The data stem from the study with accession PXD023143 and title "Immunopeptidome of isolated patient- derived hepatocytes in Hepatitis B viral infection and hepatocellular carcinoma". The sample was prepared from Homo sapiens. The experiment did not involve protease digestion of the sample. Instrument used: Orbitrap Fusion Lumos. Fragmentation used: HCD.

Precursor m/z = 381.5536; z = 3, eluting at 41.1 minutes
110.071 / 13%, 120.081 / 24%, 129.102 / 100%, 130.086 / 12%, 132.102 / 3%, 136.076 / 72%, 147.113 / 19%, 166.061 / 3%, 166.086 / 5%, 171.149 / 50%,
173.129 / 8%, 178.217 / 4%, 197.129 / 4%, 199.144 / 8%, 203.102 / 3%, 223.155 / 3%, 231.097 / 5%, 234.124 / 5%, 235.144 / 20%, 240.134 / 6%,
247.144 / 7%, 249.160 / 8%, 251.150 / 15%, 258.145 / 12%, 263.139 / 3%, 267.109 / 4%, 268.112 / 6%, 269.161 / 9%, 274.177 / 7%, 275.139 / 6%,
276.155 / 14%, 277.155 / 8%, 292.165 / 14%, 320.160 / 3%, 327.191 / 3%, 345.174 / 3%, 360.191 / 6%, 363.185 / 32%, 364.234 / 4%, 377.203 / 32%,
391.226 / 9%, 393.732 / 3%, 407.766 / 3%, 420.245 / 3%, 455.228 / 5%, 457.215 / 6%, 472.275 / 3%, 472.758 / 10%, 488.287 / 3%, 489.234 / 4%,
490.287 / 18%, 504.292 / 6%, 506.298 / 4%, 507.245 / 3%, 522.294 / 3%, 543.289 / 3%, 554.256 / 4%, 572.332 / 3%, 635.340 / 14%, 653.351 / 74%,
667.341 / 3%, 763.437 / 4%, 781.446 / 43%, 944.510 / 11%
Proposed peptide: VVYKYLTEK (prob. 99%)
Modifications: none; Calculated monoisotopic mass: 1141.6383 Da; Cleavages seen: 8 of 8; Source protein: Transmembrane protein 41B (TMEM41B, Q5BJD5)
Annotated peaks: {"129.102": "y1-H2O", "130.086": "y1-NH3", "136.076": "imm. Y", "147.113": "y1", "171.149": "a2", "199.144": "b2", "203.102": "internal TE-CO", "231.097": "internal TE", "235.144": "internal VY-CO", "249.160": "internal YL-CO", "258.145": "y2-H2O", "263.139": "internal VY", "276.155": "y2", "277.155": "internal YL", "292.165": "internal YK", "327.191": "b5^2+", "377.203": "y3", "391.226": "y6^2+", "455.228": "internal YKY", "472.275": "y4-H2O", "472.758": "y7^2+", "490.287": "y4", "506.298": "internal KYLT", "507.245": "internal YLTE", "522.294": "y8^2+", "635.340": "y5-H2O", "653.351": "y5", "763.437": "y6-H2O", "781.446": "y6", "944.510": "y7"}